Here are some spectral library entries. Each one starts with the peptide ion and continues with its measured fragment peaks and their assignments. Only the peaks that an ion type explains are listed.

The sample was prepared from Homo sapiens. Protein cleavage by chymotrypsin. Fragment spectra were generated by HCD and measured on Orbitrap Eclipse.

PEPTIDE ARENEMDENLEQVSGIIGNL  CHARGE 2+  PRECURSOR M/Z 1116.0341
{228.13, 11} y(2)-H2O+
{229.12, 15} y(2)-NH3+
{240.13, 26} int(SGI-H2O)
{246.15, 21} y(2)+
{258.14, 21} int(SGI)
{285.15, 29} y(3)-H2O+
{286.14, 29} y(3)-NH3+
{303.17, 16} y(3)+
{315.17, 10} int(QVS)
{339.17, 12} int(ENL-H2O)
{357.18, 14} int(ENL)
{371.23, 14} int(SGII)
{416.25, 21} y(4)+
{471.23, 14} b(4)+
{600.28, 30} b(5)+
{601.76, 23} b(10)++
{731.31, 34} b(6)+
{779.84, 14} b(13)++
{780.35, 19} b(13)++ iso1
{846.34, 87} b(7)+
{975.39, 34} b(8)+
{1089.43, 63} b(9)+
{1090.43, 73} b(9)+ iso1
{1174.52, 33} a(10)+
{1175.52, 43} a(10)+ iso1
{1185.49, 12} b(10)-NH3+
{1202.50, 53} b(10)+
{1303.55, 24} a(11)+
{1331.55, 87} b(11)+
{1332.55, 100} b(11)+ iso1
{1431.61, 21} a(12)+
{1432.61, 27} a(12)+ iso1
{1459.60, 51} b(12)+
{1460.61, 62} b(12)+ iso1
{1530.68, 49} a(13)+
{1531.69, 66} a(13)+ iso1
{1558.67, 19} b(13)+
{1559.68, 31} b(13)+ iso1
{1628.68, 12} b(14)-NH3+
{1645.71, 13} b(14)+
{1702.74, 34} b(15)+
{1703.73, 46} b(15)+ iso1
Chance of being right: 99%

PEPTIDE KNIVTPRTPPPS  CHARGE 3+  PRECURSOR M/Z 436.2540
{203.10, 31} y(2)+
{226.12, 11} b(2)-NH3+
{243.14, 9} b(2)+
{278.68, 15} b(5)++
{282.15, 9} y(3)-H2O+
{356.23, 31} b(3)+
{405.26, 9} b(7)++
{446.78, 13} b(8)-H2O++
{447.27, 12} b(8)-NH3++
{455.30, 45} b(4)+
{455.78, 100} b(8)++
{504.30, 14} b(9)++
Chance of being right: 99%